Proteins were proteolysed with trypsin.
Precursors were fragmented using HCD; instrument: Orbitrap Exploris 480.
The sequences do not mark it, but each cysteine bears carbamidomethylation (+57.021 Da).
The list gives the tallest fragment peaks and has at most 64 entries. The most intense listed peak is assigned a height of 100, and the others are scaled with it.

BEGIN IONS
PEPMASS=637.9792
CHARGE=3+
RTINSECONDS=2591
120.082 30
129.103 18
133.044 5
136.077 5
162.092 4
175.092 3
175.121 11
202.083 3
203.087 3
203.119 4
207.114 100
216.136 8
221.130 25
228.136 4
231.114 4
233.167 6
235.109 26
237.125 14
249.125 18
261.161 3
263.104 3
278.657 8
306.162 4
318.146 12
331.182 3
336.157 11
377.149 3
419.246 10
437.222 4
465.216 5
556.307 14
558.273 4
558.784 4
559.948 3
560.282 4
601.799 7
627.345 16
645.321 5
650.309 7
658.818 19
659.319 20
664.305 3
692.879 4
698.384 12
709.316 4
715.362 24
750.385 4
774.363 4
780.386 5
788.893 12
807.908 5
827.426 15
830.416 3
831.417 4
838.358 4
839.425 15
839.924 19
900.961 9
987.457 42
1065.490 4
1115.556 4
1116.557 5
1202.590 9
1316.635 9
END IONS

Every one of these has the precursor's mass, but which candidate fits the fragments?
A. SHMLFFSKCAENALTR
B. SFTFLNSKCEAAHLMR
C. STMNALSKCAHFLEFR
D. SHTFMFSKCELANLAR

B
For the b and y ions, the match counts are 1 for A, 20 for B, 1 for C and 2 for D.

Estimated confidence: confident
Ions assigned: 120.082 -> Imm-F; 133.044 -> Imm-C(cam); 175.121 -> y1; 202.083 -> NS internal; 207.114 -> a2; 216.136 -> SK internal; 221.130 -> FT-CO internal; 228.136 -> LN internal; 231.114 -> FT-H2O internal; 233.167 -> FL-CO internal; 235.109 -> b2; 249.125 -> FT internal; 261.161 -> FL internal; 278.657 -> y4²⁺; 306.162 -> y2; 318.146 -> b3-H2O; 336.157 -> b3; 419.246 -> y3; 465.216 -> b4-H2O; 556.307 -> y4; 558.273 -> y9²⁺; 559.948 -> y14³⁺; 560.282 -> y14³⁺ isotope; 601.799 -> y10²⁺; 627.345 -> y5; 650.309 -> y11-NH3²⁺; 658.818 -> y11²⁺; 659.319 -> y11²⁺ isotope; 698.384 -> y6; 715.362 -> y12²⁺; 780.386 -> y13-NH3²⁺; 788.893 -> y13²⁺; 827.426 -> y7; 830.416 -> y14-H2O²⁺; 839.425 -> y14²⁺; 839.924 -> y14²⁺ isotope; 987.457 -> y8; 1115.556 -> y9; 1116.557 -> y9 isotope; 1202.590 -> y10; 1316.635 -> y11